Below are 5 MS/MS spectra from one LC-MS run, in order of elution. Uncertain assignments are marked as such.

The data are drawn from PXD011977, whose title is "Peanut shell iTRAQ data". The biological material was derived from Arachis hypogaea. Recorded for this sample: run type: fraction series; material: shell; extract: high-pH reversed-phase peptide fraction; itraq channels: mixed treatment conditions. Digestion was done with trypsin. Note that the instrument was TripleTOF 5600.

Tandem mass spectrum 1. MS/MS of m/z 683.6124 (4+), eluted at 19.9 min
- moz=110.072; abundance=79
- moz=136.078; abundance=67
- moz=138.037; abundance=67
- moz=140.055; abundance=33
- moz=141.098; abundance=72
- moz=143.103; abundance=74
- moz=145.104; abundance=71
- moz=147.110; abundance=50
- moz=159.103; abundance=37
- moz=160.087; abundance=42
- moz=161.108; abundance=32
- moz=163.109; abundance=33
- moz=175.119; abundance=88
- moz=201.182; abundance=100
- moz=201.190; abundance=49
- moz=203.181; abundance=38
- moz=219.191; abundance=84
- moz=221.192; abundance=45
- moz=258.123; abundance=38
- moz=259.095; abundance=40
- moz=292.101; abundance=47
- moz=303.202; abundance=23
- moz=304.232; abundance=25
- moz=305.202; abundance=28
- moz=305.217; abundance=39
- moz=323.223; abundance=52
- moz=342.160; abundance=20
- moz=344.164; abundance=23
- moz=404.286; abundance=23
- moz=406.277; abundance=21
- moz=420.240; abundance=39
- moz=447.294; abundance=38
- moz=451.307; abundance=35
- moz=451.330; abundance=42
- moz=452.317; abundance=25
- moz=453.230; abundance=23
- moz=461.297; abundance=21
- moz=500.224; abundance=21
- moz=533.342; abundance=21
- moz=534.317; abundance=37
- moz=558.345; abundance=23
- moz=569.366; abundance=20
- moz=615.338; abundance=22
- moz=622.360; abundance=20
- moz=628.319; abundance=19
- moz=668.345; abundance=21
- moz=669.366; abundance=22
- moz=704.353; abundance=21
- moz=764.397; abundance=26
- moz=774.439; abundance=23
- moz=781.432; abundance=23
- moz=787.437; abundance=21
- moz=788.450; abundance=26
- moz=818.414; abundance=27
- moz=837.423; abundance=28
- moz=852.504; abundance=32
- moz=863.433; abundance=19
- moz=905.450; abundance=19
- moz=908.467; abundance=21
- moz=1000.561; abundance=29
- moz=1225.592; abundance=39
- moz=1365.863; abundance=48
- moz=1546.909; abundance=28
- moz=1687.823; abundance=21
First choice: (+304.21)-VASAEARNNTGGTTPGGVAASVAAAAR
P(correct): 40%
Labelled peaks:
- moz=110.072; abundance=79; id=?
- moz=136.078; abundance=67; id=?
- moz=138.037; abundance=67; id=?
- moz=140.055; abundance=33; id=?
- moz=141.098; abundance=72; id=?
- moz=143.103; abundance=74; id=?
- moz=145.104; abundance=71; id=?
- moz=147.110; abundance=50; id=?
- moz=159.103; abundance=37; id=y3^2
- moz=160.087; abundance=42; id=?
- moz=161.108; abundance=32; id=?
- moz=163.109; abundance=33; id=?
- moz=175.119; abundance=88; id=y1
- moz=201.182; abundance=100; id=?
- moz=201.190; abundance=49; id=?
- moz=203.181; abundance=38; id=?
- moz=219.191; abundance=84; id=?
- moz=221.192; abundance=45; id=?
- moz=258.123; abundance=38; id=?
- moz=259.095; abundance=40; id=?
- moz=292.101; abundance=47; id=?
- moz=303.202; abundance=23; id=?
- moz=304.232; abundance=25; id=?
- moz=305.202; abundance=28; id=?
- moz=305.217; abundance=39; id=cleaved tag
- moz=323.223; abundance=52; id=?
- moz=342.160; abundance=20; id=?
- moz=344.164; abundance=23; id=?
- moz=404.286; abundance=23; id=b1
- moz=406.277; abundance=21; id=?
- moz=420.240; abundance=39; id=?
- moz=447.294; abundance=38; id=?
- moz=451.307; abundance=35; id=?
- moz=451.330; abundance=42; id=?
- moz=452.317; abundance=25; id=?
- moz=453.230; abundance=23; id=?
- moz=461.297; abundance=21; id=?
- moz=500.224; abundance=21; id=?
- moz=533.342; abundance=21; id=?
- moz=534.317; abundance=37; id=?
- moz=558.345; abundance=23; id=y6
- moz=569.366; abundance=20; id=?
- moz=615.338; abundance=22; id=?
- moz=622.360; abundance=20; id=?
- moz=628.319; abundance=19; id=?
- moz=668.345; abundance=21; id=?
- moz=669.366; abundance=22; id=?
- moz=704.353; abundance=21; id=?
- moz=764.397; abundance=26; id=?
- moz=774.439; abundance=23; id=?
- moz=781.432; abundance=23; id=?
- moz=787.437; abundance=21; id=y9
- moz=788.450; abundance=26; id=?
- moz=818.414; abundance=27; id=?
- moz=837.423; abundance=28; id=?
- moz=852.504; abundance=32; id=?
- moz=863.433; abundance=19; id=y20-NH3^2
- moz=905.450; abundance=19; id=?
- moz=908.467; abundance=21; id=?
- moz=1000.561; abundance=29; id=y12
- moz=1225.592; abundance=39; id=?
- moz=1365.863; abundance=48; id=?
- moz=1546.909; abundance=28; id=?
- moz=1687.823; abundance=21; id=?

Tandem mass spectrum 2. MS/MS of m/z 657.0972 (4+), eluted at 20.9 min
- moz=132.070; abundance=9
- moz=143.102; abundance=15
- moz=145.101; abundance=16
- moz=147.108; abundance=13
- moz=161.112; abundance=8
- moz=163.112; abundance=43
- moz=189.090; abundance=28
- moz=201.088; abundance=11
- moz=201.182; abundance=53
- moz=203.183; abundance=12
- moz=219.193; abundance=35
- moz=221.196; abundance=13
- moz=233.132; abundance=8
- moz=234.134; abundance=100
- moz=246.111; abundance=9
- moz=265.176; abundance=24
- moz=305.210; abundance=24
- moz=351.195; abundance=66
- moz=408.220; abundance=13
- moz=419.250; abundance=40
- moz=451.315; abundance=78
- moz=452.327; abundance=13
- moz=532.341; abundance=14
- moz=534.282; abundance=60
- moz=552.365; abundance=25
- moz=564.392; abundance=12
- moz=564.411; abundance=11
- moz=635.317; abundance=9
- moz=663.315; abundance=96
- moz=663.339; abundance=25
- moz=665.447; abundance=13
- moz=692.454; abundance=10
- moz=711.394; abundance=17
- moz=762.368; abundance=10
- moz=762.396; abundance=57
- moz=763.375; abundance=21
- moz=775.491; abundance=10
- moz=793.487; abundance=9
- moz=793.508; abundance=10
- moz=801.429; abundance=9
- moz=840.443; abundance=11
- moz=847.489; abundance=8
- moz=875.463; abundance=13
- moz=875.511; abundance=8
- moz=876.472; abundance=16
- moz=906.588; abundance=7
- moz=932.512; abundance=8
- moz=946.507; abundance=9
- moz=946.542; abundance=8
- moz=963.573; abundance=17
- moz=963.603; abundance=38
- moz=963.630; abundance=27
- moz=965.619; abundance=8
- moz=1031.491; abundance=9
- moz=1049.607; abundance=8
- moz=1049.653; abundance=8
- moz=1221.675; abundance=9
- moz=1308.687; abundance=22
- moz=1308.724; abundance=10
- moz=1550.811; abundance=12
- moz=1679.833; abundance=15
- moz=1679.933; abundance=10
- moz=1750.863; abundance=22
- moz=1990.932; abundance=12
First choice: (+304.21)-NN(+0.98)EVLAEEISERDEGALK(+304.21)
P(correct): 95%
Modified residues: an iTRAQ 8-plex tag on the N-terminus, deamidation on N2 and an iTRAQ 8-plex tag on K18 | Intensity explained: 37%
Labelled peaks:
- moz=132.070; abundance=9; id=?
- moz=143.102; abundance=15; id=?
- moz=145.101; abundance=16; id=?
- moz=147.108; abundance=13; id=?
- moz=161.112; abundance=8; id=?
- moz=163.112; abundance=43; id=?
- moz=189.090; abundance=28; id=?
- moz=201.088; abundance=11; id=?
- moz=201.182; abundance=53; id=?
- moz=203.183; abundance=12; id=?
- moz=219.193; abundance=35; id=?
- moz=221.196; abundance=13; id=?
- moz=233.132; abundance=8; id=?
- moz=234.134; abundance=100; id=?
- moz=246.111; abundance=9; id=?
- moz=265.176; abundance=24; id=?
- moz=305.210; abundance=24; id=cleaved tag
- moz=351.195; abundance=66; id=?
- moz=408.220; abundance=13; id=?
- moz=419.250; abundance=40; id=b1
- moz=451.315; abundance=78; id=y1
- moz=452.327; abundance=13; id=?
- moz=532.341; abundance=14; id=?
- moz=534.282; abundance=60; id=b2
- moz=552.365; abundance=25; id=?
- moz=564.392; abundance=12; id=?
- moz=564.411; abundance=11; id=y2
- moz=635.317; abundance=9; id=a3
- moz=663.315; abundance=96; id=b3
- moz=663.339; abundance=25; id=?
- moz=665.447; abundance=13; id=?
- moz=692.454; abundance=10; id=y4
- moz=711.394; abundance=17; id=y10^2
- moz=762.368; abundance=10; id=?
- moz=762.396; abundance=57; id=b4
- moz=763.375; abundance=21; id=?
- moz=775.491; abundance=10; id=?
- moz=793.487; abundance=9; id=?
- moz=793.508; abundance=10; id=?
- moz=801.429; abundance=9; id=?
- moz=840.443; abundance=11; id=y12^2
- moz=847.489; abundance=8; id=?
- moz=875.463; abundance=13; id=b5
- moz=875.511; abundance=8; id=?
- moz=876.472; abundance=16; id=?
- moz=906.588; abundance=7; id=?
- moz=932.512; abundance=8; id=y14^2
- moz=946.507; abundance=9; id=b6
- moz=946.542; abundance=8; id=?
- moz=963.573; abundance=17; id=?
- moz=963.603; abundance=38; id=?
- moz=963.630; abundance=27; id=?
- moz=965.619; abundance=8; id=?
- moz=1031.491; abundance=9; id=b16^2
- moz=1049.607; abundance=8; id=?
- moz=1049.653; abundance=8; id=?
- moz=1221.675; abundance=9; id=y8
- moz=1308.687; abundance=22; id=?
- moz=1308.724; abundance=10; id=y9
- moz=1550.811; abundance=12; id=y11
- moz=1679.833; abundance=15; id=y12
- moz=1679.933; abundance=10; id=?
- moz=1750.863; abundance=22; id=?
- moz=1990.932; abundance=12; id=b15

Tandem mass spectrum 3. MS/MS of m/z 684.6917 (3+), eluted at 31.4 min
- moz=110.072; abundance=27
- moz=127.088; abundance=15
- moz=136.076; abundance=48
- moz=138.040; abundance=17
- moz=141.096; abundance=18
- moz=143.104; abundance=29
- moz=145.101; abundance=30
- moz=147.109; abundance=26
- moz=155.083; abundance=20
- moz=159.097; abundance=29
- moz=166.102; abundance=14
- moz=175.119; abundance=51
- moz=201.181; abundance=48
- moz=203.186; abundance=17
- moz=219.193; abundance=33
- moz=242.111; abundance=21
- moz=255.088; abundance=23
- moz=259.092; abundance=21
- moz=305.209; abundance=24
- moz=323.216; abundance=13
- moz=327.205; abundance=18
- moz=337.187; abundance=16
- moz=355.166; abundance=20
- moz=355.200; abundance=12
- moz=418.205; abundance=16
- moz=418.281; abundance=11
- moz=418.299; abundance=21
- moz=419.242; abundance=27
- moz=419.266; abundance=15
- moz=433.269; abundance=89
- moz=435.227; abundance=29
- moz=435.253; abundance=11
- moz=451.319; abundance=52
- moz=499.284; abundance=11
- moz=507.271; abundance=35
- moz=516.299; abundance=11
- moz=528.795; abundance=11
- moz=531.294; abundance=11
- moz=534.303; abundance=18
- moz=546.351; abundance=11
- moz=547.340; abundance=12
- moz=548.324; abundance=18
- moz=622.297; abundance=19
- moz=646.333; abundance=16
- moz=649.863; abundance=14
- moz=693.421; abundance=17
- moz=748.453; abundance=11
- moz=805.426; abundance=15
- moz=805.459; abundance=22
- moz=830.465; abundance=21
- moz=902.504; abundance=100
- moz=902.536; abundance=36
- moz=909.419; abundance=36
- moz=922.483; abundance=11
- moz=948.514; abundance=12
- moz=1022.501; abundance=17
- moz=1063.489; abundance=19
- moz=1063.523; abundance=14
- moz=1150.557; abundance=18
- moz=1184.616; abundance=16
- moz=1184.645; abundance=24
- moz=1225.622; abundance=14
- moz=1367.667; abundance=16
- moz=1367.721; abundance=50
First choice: (+304.21)-QT(-18.01)YDDIQPGSIIPYR
P(correct): 65%
Also possible: (+304.21)-QTYD(-18.01)DIQPGSIIPYR (confidence 10%); (+304.21)-QTYDD(-18.01)IQPGSIIPYR (confidence 10%)
Same sequence; the site is what is uncertain.
Labelled peaks for the leading candidate:
- moz=110.072; abundance=27; id=?
- moz=127.088; abundance=15; id=?
- moz=136.076; abundance=48; id=Y immonium
- moz=138.040; abundance=17; id=?
- moz=141.096; abundance=18; id=?
- moz=143.104; abundance=29; id=?
- moz=145.101; abundance=30; id=?
- moz=147.109; abundance=26; id=?
- moz=155.083; abundance=20; id=?
- moz=159.097; abundance=29; id=?
- moz=166.102; abundance=14; id=?
- moz=175.119; abundance=51; id=y1
- moz=201.181; abundance=48; id=?
- moz=203.186; abundance=17; id=?
- moz=219.193; abundance=33; id=?
- moz=242.111; abundance=21; id=internal PGS
- moz=255.088; abundance=23; id=?
- moz=259.092; abundance=21; id=?
- moz=305.209; abundance=24; id=cleaved tag
- moz=323.216; abundance=13; id=?
- moz=327.205; abundance=18; id=?
- moz=337.187; abundance=16; id=?
- moz=355.166; abundance=20; id=?
- moz=355.200; abundance=12; id=?
- moz=418.205; abundance=16; id=y3-NH3
- moz=418.281; abundance=11; id=?
- moz=418.299; abundance=21; id=?
- moz=419.242; abundance=27; id=?
- moz=419.266; abundance=15; id=?
- moz=433.269; abundance=89; id=b1
- moz=435.227; abundance=29; id=y3
- moz=435.253; abundance=11; id=?
- moz=451.319; abundance=52; id=?
- moz=499.284; abundance=11; id=b2-NH3
- moz=507.271; abundance=35; id=y9-NH3^2
- moz=516.299; abundance=11; id=b2
- moz=528.795; abundance=11; id=?
- moz=531.294; abundance=11; id=y4-NH3
- moz=534.303; abundance=18; id=?
- moz=546.351; abundance=11; id=?
- moz=547.340; abundance=12; id=?
- moz=548.324; abundance=18; id=y4
- moz=622.297; abundance=19; id=?
- moz=646.333; abundance=16; id=?
- moz=649.863; abundance=14; id=?
- moz=693.421; abundance=17; id=?
- moz=748.453; abundance=11; id=?
- moz=805.426; abundance=15; id=?
- moz=805.459; abundance=22; id=y7
- moz=830.465; abundance=21; id=?
- moz=902.504; abundance=100; id=y8
- moz=902.536; abundance=36; id=?
- moz=909.419; abundance=36; id=b5
- moz=922.483; abundance=11; id=?
- moz=948.514; abundance=12; id=?
- moz=1022.501; abundance=17; id=b6
- moz=1063.489; abundance=19; id=?
- moz=1063.523; abundance=14; id=?
- moz=1150.557; abundance=18; id=b7
- moz=1184.616; abundance=16; id=?
- moz=1184.645; abundance=24; id=?
- moz=1225.622; abundance=14; id=?
- moz=1367.667; abundance=16; id=?
- moz=1367.721; abundance=50; id=?

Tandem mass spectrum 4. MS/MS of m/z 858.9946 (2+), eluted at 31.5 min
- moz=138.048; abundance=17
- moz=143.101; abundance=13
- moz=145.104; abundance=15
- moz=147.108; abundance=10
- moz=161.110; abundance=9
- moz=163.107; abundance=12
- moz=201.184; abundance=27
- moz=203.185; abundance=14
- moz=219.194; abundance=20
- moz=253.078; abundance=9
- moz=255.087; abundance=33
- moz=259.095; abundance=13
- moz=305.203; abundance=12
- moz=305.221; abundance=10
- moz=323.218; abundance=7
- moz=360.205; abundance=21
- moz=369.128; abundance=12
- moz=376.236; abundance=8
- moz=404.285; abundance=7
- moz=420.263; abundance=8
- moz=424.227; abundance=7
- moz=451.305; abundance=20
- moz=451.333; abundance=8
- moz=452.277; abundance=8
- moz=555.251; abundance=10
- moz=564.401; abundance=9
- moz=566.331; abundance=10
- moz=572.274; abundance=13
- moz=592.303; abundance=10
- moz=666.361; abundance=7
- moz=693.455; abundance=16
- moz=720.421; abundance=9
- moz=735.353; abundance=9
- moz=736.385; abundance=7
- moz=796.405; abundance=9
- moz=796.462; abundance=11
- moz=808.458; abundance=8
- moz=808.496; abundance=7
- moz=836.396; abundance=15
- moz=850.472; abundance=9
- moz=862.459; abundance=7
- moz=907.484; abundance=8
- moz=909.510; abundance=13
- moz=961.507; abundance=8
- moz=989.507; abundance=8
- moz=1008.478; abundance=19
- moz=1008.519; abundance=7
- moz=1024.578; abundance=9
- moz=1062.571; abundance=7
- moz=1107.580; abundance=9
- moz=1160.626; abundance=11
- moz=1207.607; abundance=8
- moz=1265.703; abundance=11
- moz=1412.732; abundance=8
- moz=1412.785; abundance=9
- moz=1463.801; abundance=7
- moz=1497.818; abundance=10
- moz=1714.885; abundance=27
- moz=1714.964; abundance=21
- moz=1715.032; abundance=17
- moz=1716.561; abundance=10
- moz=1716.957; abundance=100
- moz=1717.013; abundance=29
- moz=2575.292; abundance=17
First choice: (+304.21)-FNVMLN(+0.98)ELK(+304.21)
P(correct): 60%
Labelled peaks:
- moz=138.048; abundance=17; id=?
- moz=143.101; abundance=13; id=?
- moz=145.104; abundance=15; id=?
- moz=147.108; abundance=10; id=?
- moz=161.110; abundance=9; id=?
- moz=163.107; abundance=12; id=?
- moz=201.184; abundance=27; id=?
- moz=203.185; abundance=14; id=?
- moz=219.194; abundance=20; id=?
- moz=253.078; abundance=9; id=?
- moz=255.087; abundance=33; id=?
- moz=259.095; abundance=13; id=?
- moz=305.203; abundance=12; id=?
- moz=305.221; abundance=10; id=?
- moz=323.218; abundance=7; id=?
- moz=360.205; abundance=21; id=?
- moz=369.128; abundance=12; id=?
- moz=376.236; abundance=8; id=?
- moz=404.285; abundance=7; id=?
- moz=420.263; abundance=8; id=?
- moz=424.227; abundance=7; id=?
- moz=451.305; abundance=20; id=?
- moz=451.333; abundance=8; id=?
- moz=452.277; abundance=8; id=b1
- moz=555.251; abundance=10; id=?
- moz=564.401; abundance=9; id=y2
- moz=566.331; abundance=10; id=b2
- moz=572.274; abundance=13; id=?
- moz=592.303; abundance=10; id=?
- moz=666.361; abundance=7; id=?
- moz=693.455; abundance=16; id=y3
- moz=720.421; abundance=9; id=?
- moz=735.353; abundance=9; id=?
- moz=736.385; abundance=7; id=?
- moz=796.405; abundance=9; id=?
- moz=796.462; abundance=11; id=?
- moz=808.458; abundance=8; id=y4
- moz=808.496; abundance=7; id=?
- moz=836.396; abundance=15; id=?
- moz=850.472; abundance=9; id=prec-NH3^2
- moz=862.459; abundance=7; id=?
- moz=907.484; abundance=8; id=?
- moz=909.510; abundance=13; id=b5
- moz=961.507; abundance=8; id=?
- moz=989.507; abundance=8; id=?
- moz=1008.478; abundance=19; id=?
- moz=1008.519; abundance=7; id=?
- moz=1024.578; abundance=9; id=?
- moz=1062.571; abundance=7; id=?
- moz=1107.580; abundance=9; id=?
- moz=1160.626; abundance=11; id=?
- moz=1207.607; abundance=8; id=?
- moz=1265.703; abundance=11; id=y8
- moz=1412.732; abundance=8; id=?
- moz=1412.785; abundance=9; id=?
- moz=1463.801; abundance=7; id=?
- moz=1497.818; abundance=10; id=?
- moz=1714.885; abundance=27; id=?
- moz=1714.964; abundance=21; id=?
- moz=1715.032; abundance=17; id=?
- moz=1716.561; abundance=10; id=?
- moz=1716.957; abundance=100; id=?
- moz=1717.013; abundance=29; id=?
- moz=2575.292; abundance=17; id=?

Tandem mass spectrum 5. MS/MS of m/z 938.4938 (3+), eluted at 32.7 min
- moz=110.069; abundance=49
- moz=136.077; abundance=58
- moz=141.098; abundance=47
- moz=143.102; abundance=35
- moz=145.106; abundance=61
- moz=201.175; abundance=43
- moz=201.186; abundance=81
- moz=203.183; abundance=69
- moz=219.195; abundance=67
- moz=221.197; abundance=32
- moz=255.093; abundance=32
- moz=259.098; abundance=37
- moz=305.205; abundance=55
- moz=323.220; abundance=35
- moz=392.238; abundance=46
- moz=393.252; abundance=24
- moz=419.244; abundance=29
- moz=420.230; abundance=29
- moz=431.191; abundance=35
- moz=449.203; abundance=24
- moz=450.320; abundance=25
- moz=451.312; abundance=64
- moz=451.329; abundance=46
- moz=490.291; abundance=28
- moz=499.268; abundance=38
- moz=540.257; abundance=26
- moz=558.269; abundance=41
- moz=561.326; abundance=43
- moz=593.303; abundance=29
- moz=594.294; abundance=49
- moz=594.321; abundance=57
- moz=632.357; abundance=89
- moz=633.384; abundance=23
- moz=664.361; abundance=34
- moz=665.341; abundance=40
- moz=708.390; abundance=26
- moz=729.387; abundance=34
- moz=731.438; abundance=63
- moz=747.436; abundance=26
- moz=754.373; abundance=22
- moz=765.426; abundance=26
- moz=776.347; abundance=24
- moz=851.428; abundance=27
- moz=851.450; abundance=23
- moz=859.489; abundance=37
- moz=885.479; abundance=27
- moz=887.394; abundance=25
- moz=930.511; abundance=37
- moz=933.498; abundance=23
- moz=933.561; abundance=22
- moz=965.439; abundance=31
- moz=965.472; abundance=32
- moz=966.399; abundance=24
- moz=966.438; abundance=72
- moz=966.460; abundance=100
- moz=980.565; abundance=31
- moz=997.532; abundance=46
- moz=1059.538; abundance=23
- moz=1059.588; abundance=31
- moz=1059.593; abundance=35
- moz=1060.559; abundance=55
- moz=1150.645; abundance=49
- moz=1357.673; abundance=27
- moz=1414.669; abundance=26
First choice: (+304.21)-NAAAVQAELLGIGESSPAGSM(+15.99)SK(+304.21) selected as M+1
P(correct): 75%
Labelled peaks:
- moz=110.069; abundance=49; id=?
- moz=136.077; abundance=58; id=?
- moz=141.098; abundance=47; id=?
- moz=143.102; abundance=35; id=?
- moz=145.106; abundance=61; id=?
- moz=201.175; abundance=43; id=?
- moz=201.186; abundance=81; id=?
- moz=203.183; abundance=69; id=?
- moz=219.195; abundance=67; id=?
- moz=221.197; abundance=32; id=?
- moz=255.093; abundance=32; id=?
- moz=259.098; abundance=37; id=?
- moz=305.205; abundance=55; id=?
- moz=323.220; abundance=35; id=?
- moz=392.238; abundance=46; id=?
- moz=393.252; abundance=24; id=?
- moz=419.244; abundance=29; id=?
- moz=420.230; abundance=29; id=?
- moz=431.191; abundance=35; id=?
- moz=449.203; abundance=24; id=?
- moz=450.320; abundance=25; id=?
- moz=451.312; abundance=64; id=y1
- moz=451.329; abundance=46; id=?
- moz=490.291; abundance=28; id=b2
- moz=499.268; abundance=38; id=y7^2
- moz=540.257; abundance=26; id=?
- moz=558.269; abundance=41; id=?
- moz=561.326; abundance=43; id=b3
- moz=593.303; abundance=29; id=?
- moz=594.294; abundance=49; id=?
- moz=594.321; abundance=57; id=?
- moz=632.357; abundance=89; id=b4
- moz=633.384; abundance=23; id=?
- moz=664.361; abundance=34; id=?
- moz=665.341; abundance=40; id=?
- moz=708.390; abundance=26; id=?
- moz=729.387; abundance=34; id=?
- moz=731.438; abundance=63; id=b5
- moz=747.436; abundance=26; id=?
- moz=754.373; abundance=22; id=?
- moz=765.426; abundance=26; id=?
- moz=776.347; abundance=24; id=?
- moz=851.428; abundance=27; id=?
- moz=851.450; abundance=23; id=?
- moz=859.489; abundance=37; id=b6
- moz=885.479; abundance=27; id=?
- moz=887.394; abundance=25; id=?
- moz=930.511; abundance=37; id=?
- moz=933.498; abundance=23; id=?
- moz=933.561; abundance=22; id=?
- moz=965.439; abundance=31; id=?
- moz=965.472; abundance=32; id=?
- moz=966.399; abundance=24; id=?
- moz=966.438; abundance=72; id=?
- moz=966.460; abundance=100; id=?
- moz=980.565; abundance=31; id=?
- moz=997.532; abundance=46; id=y7
- moz=1059.538; abundance=23; id=?
- moz=1059.588; abundance=31; id=b8
- moz=1059.593; abundance=35; id=?
- moz=1060.559; abundance=55; id=?
- moz=1150.645; abundance=49; id=?
- moz=1357.673; abundance=27; id=y11
- moz=1414.669; abundance=26; id=?